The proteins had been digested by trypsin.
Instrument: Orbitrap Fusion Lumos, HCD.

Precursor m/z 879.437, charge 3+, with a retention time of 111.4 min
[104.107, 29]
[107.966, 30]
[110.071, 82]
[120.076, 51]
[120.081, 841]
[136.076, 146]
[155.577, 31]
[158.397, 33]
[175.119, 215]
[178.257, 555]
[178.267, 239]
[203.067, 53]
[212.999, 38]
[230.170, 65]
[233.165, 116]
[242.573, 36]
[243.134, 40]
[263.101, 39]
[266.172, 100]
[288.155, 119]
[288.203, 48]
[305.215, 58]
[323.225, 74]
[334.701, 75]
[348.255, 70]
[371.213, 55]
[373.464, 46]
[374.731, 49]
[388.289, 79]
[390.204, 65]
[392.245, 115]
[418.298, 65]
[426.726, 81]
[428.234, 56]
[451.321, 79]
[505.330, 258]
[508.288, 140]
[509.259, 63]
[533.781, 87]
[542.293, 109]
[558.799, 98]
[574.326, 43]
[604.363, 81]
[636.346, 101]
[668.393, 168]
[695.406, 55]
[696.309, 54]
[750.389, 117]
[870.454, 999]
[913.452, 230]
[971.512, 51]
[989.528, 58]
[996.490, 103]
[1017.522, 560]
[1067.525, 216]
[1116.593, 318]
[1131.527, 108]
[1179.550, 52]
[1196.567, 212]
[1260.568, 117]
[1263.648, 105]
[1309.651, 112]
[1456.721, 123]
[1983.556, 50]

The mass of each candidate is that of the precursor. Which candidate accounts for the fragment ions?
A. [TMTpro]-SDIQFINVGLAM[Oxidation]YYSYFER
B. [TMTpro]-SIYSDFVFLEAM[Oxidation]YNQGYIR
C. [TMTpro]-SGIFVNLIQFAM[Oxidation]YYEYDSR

Choice B, [TMTpro]-SIYSDFVFLEAM[Oxidation]YNQGYIR.

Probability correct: 0.99
Marked peaks:
- 870.45: b5
- 120.08: Imm-F
- 1017.52: b6
- 1116.59: b7
- 505.33: b2
- 913.45: y7
- 1067.53: y9-CH4SO
- 175.12: y1
- 1196.57: y10-CH4SO
- 668.39: b3
- 136.08: Imm-Y
- 508.29: y4
- 1456.72: y12-CH4SO
- 750.39: y6
- 1260.57: y10
- 392.25: b1
- 1309.65: y11-CH4SO
- 1131.53: y9
- 1263.65: b8
- 996.49: y8-CH4SO
- 636.35: y5
- 390.20: internal FLE
- 305.22: intact tag
- 989.53: a6
- 203.07: internal SD
- 288.20: y2
- 243.13: internal LE
- 263.10: internal DF